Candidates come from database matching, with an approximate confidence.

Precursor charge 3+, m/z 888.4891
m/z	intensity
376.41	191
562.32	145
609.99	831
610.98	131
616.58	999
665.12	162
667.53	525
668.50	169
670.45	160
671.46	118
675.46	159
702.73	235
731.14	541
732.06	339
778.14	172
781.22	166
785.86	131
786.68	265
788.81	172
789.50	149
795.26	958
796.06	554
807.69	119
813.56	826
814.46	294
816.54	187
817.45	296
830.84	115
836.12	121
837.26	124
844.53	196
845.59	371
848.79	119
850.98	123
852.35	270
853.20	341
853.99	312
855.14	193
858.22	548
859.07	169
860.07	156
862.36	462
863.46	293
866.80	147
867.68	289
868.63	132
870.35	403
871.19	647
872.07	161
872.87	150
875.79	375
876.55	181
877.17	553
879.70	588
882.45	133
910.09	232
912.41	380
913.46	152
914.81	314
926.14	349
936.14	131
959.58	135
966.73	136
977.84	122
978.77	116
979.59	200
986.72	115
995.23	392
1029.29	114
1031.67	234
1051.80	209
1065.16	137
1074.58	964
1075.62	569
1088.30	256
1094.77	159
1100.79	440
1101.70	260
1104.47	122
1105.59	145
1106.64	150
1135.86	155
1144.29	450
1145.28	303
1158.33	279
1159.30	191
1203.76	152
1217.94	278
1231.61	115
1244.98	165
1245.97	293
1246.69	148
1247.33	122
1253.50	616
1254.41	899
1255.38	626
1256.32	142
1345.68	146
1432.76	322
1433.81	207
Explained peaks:
376.41	y1
813.56	y5
1075.62	y7
616.58	y8^2
731.14	y10^2
853.20	y12^2
910.09	y13^2
966.73	y14^2
995.23	y15^2
1051.80	y16^2
1144.29	y18^2
562.32	b3
675.46	b4
845.59	b6
959.58	b7
1074.58	b8
1432.76	b11
926.14	b14^2
1031.67	b16^2
1088.30	b17^2
795.26	b12^2 or y11^2
814.46	y5 M+1
1433.81	b11 M+1
Top candidate: [+229.1629]-FGQLGLNDENDRYVPNLLK[+229.1629]
Confidence: 0.99
PTMs: a TMT 6/10/11-plex tag on the N-terminus and a TMT 6/10/11-plex tag on K19
Precursor mass error: -1.1 ppm
Matched intensity: 32%
Bond coverage: 14 of 18
Protein's organism: Homo sapiens

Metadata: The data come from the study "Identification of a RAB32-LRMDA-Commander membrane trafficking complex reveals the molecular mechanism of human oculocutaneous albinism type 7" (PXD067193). Biological source: Homo sapiens. Conditions of this sample: material: GFP-trap pulldown from cultured cells; treatment: GFP-trap pull-down; method: TMT 10plex, high-pH fractionated, SPS-MS3, Proteome Discoverer result file. Protein digestion was performed with trypsin. MS/MS fragmentation: CID. MS2 resolution: low (0.5 m/z tolerance).